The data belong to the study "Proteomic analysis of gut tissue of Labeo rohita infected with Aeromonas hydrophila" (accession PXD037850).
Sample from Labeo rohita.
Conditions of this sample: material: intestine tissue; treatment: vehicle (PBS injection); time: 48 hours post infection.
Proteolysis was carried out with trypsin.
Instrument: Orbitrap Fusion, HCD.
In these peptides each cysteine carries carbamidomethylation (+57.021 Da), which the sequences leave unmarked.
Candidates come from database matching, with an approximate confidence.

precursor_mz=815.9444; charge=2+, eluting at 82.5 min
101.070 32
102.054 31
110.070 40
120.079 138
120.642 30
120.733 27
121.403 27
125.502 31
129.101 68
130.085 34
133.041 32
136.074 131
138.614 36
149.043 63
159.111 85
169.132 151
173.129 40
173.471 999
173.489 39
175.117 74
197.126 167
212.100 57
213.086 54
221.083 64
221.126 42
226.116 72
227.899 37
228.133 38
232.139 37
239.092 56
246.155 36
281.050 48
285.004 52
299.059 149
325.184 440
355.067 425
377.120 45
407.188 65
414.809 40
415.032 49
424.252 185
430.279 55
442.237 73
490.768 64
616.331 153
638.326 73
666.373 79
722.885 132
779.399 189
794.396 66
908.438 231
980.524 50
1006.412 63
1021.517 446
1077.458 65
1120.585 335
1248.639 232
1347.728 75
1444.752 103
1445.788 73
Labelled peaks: {"imm(Q)": 101.070, "imm(E)": 102.054, "imm(Y)": 136.074, "a2+": 159.111, "y1+": 175.117, "y2+": 246.155, "int(PVQ)": 325.184, "int(VPVQ)": 424.252, "y4+": 430.279, "y6+": 616.331, "int(PVQVLE)": 666.373, "y13++": 722.885, "y7+": 779.399, "y8+": 908.438, "y9+": 1021.517, "y10+": 1120.585, "y11+": 1248.639, "y12+": 1347.728, "y13+": 1444.752}
Plausible peptides:
1) SVPVQVLEYGEAIAR, probability 99%
PTMs: none | Elemental formula: C73H119N19O23 | Bond coverage: 11 of 14 | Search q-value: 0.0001 | Measured neutral mass: 1629.874 Da | Stretches of unproven order: S1-V2, G10-E11, A12-I13